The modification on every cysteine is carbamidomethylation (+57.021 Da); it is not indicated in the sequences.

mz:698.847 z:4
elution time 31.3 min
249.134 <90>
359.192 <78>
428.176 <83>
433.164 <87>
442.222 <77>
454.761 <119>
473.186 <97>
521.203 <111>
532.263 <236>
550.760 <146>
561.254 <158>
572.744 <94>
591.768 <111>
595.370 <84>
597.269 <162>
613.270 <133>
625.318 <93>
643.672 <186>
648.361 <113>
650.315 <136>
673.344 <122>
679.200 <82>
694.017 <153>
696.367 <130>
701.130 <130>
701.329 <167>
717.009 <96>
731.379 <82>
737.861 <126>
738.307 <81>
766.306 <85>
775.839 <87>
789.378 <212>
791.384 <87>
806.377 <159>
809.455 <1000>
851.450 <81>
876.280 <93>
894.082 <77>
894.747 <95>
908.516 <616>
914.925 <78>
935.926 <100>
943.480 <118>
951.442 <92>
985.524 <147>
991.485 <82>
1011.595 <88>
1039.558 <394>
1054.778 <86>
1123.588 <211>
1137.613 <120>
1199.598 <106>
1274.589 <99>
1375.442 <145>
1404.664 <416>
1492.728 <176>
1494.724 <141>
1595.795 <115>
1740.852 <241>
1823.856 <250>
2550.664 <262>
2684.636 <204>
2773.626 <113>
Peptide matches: no confident match

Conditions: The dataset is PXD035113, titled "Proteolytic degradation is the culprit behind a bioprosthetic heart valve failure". The specimen is from Homo sapiens. The enzyme used for digestion was trypsin. Instrument | maXis.